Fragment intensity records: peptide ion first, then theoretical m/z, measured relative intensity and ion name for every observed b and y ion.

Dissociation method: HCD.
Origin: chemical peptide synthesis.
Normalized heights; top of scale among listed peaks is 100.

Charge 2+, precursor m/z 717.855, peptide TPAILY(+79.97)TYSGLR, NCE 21
175.119; 37.0 y_1 | 199.108; 17.0 b_2 | 270.145; 43.0 b_3 | 288.203; 3.0 y_2 | 345.224; 15.0 y_3 |
383.229; 70.0 b_4 | 432.257; 14.0 y_4 | 496.313; 40.0 b_5 | 526.744; 13.0 y_8++ | 595.320; 8.0 y_5 |
618.805; 33.0 y_10++ | 667.331; 49.0 y_11++ | 696.367; 23.0 y_6 | 739.343; 15.0 b_6 | 840.390; 4.0 b_7 |
939.397; 67.0 y_7 | 1052.481; 100.0 y_8 | 1165.565; 29.0 y_9 | 1236.602; 17.0 y_10 | 1260.591; 17.0 b_11

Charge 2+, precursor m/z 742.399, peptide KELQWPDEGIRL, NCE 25
258.145; 7.0 b_2 | 288.203; 4.0 y_2 | 371.229; 12.0 b_3 | 400.219; 1.0 y_7++ | 458.309; 10.0 y_4 |
493.259; 1.0 y_8++ | 499.287; 11.0 b_4 | 557.288; 3.0 y_9++ | 587.351; 35.0 y_5 | 613.830; 2.0 y_10++ |
676.852; 9.0 b_11++ | 678.351; 1.0 y_11++ | 685.367; 32.0 b_5 | 702.378; 5.0 y_6 | 782.420; 3.0 b_6 |
799.431; 100.0 y_7 | 897.446; 19.0 b_7 | 985.510; 44.0 y_8 | 1026.489; 4.0 b_8 | 1113.569; 18.0 y_9 |
1196.595; 2.0 b_10 | 1226.653; 20.0 y_10 | 1355.695; 10.0 y_11

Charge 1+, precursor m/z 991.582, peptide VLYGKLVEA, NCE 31
213.160; 28.0 b_2 | 376.223; 12.0 b_3 | 433.245; 12.0 b_4 | 559.345; 9.0 y_5 | 561.340; 51.0 b_5 |
616.366; 14.0 y_6 | 674.424; 100.0 b_6 | 773.492; 57.0 b_7 | 779.430; 10.0 y_7 | 902.535; 23.0 b_8

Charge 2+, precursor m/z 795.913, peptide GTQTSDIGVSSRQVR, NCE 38
159.076; 4.0 b_2 | 175.119; 22.0 y_1 | 274.187; 3.0 y_2 | 287.135; 5.0 b_3 | 388.183; 6.0 b_4 |
402.246; 5.0 y_3 | 416.243; 2.0 y_7++ | 444.754; 6.0 y_8++ | 501.296; 100.0 y_9++ | 558.347; 1.0 y_4 |
558.810; 3.0 y_10++ | 590.242; 2.0 b_6 | 602.326; 3.0 y_11++ | 652.849; 4.0 y_12++ | 708.857; 2.0 b_14++ |
716.879; 3.0 y_13++ | 732.411; 5.0 y_6 | 767.403; 2.0 y_14++ | 888.501; 6.0 y_8 | 1001.585; 5.0 y_9 |
1116.612; 2.0 y_10 | 1189.581; 2.0 b_12 | 1203.644; 3.0 y_11 | 1317.639; 2.0 b_13 | 1416.708; 3.0 b_14

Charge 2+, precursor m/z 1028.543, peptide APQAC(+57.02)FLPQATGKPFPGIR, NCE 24
175.119; 6.7 y_1 | 297.156; 6.7 b_3 | 368.193; 6.7 b_4 | 442.277; 13.3 y_4 | 528.224; 6.7 b_5 |
675.292; 13.3 b_6 | 686.398; 33.3 y_6 | 788.376; 60.0 b_7 | 880.469; 13.3 y_16++ | 944.499; 13.3 y_17++ |
972.562; 6.7 y_9 | 993.025; 13.3 y_18++ | 1268.711; 100.0 y_12 | 1370.688; 6.7 b_13 | 1381.795; 13.3 y_13

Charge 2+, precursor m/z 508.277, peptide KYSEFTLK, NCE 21
147.113; 18.0 y_1 | 260.197; 5.0 y_2 | 292.166; 10.0 b_2 | 361.245; 2.0 y_3 | 379.198; 1.0 b_3 |
444.229; 1.0 y_7++ | 637.356; 3.0 y_5 | 655.309; 1.0 b_5 | 724.388; 52.0 y_6 | 756.356; 5.0 b_6 |
869.440; 19.0 b_7 | 887.451; 100.0 y_7